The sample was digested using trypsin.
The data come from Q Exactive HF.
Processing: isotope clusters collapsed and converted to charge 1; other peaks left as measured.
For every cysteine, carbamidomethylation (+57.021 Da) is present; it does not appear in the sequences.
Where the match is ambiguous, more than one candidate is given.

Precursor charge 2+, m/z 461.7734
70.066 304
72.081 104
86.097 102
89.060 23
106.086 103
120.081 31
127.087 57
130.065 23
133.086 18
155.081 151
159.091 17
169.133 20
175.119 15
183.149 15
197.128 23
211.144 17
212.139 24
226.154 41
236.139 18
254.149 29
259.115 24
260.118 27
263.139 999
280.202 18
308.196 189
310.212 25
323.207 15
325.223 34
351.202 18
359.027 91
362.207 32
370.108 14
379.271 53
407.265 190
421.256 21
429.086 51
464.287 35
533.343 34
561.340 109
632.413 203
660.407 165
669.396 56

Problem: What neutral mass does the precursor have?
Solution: 921.532 Da = 2 × (m/z − 1.00728).

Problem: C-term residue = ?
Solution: F (phenylalanine).

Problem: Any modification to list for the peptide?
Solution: Negative.

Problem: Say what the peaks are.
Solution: y2 = 263.139, imm(P) = 70.066, a7 = 632.413, int. VPPI = 407.265, int. PPI = 308.196, b7 = 660.407, b2 = 155.081, b6 = 561.340, imm(V) = 72.081, imm(L/I) = 86.097, a2 = 127.087, y6 = 669.396, a3 = 226.154, a6 = 533.343, y3 = 362.207, imm(F) = 120.081, b3 = 254.149, int. PIV = 310.212, int. PV = 197.128, int. PV-CO = 169.133, b4 = 351.202, b3-H2O = 236.139, int. PI = 211.144, int. PI-CO = 183.149, a4 = 323.207

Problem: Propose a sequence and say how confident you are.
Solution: GPVPPIVPF
Reliability: very high

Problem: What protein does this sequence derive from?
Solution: NAD(H) kinase 1 (NADK1, Q56YN3), residues 303 to 311.

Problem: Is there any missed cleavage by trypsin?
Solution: Zero missed sites.

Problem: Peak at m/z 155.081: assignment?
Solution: Peak at m/z 155.081, assigned b2: the first 2 residues (GP), charge 1+.